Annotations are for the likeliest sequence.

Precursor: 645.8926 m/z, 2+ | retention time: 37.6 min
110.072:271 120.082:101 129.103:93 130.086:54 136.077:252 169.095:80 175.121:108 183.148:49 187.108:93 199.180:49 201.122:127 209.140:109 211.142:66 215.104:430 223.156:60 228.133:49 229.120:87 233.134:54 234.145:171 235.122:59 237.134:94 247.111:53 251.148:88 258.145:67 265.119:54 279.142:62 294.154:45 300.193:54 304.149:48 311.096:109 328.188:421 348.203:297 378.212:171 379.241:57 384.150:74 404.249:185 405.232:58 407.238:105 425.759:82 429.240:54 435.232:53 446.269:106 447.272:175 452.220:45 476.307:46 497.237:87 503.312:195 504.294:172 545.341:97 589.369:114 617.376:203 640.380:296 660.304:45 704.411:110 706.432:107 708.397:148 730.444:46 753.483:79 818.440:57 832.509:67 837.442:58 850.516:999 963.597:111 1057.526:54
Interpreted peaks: y2 = 234.15; y4 = 404.25; y5 = 503.31; y6 = 640.38; y8 = 850.52; y8^2 = 425.76; y9 = 963.60; b2 = 215.10; b3 = 328.19; y1-H2O = 129.10; y1-NH3 = 130.09; y8-H2O = 832.51; a2 = 187.11; a3 = 300.19; int. LP-CO = 183.15; int. LS = 201.12; int. HV-CO = 209.14; int. LP = 211.14; int. LH-CO = 223.16; int. DL = 229.12; int. HV = 237.13; int. LH = 251.15; int. GLS = 258.15; int. HVG = 294.15; int. PLH = 348.20; int. LHVG = 407.24; int. PLHV = 447.27; int. PLHVG = 504.29; int. PLHVGL = 617.38; imm(H) = 110.07
ID: VDLLPLHVGLSK - 0.99
PTMs: none
Precursor mass error: -0.1 ppm
Bond coverage: 7 of 11
Source protein: Protein-glutamine gamma-glutamyltransferase 2 (TGM2, A0A5F9DRZ3)
Protein's organism: Oryctolagus cuniculus
Neutral mass: 1289.771 Da

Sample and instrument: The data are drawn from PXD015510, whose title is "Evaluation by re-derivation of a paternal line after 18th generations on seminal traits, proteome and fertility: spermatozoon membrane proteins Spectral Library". Species: Oryctolagus cuniculus cuniculus. Pooled sperm membrane protein extracts resolved by 1D SDS-PAGE, 5 gel slices in-gel trypsin digested; nanoLC C18 30-min gradient on TripleTOF 5600, data-dependent acquisition for SWATH spectral library. Recorded for this sample: strain: paternal line R; material: spermatozoa. The digesting enzyme was trypsin. Recorded on TripleTOF 5600.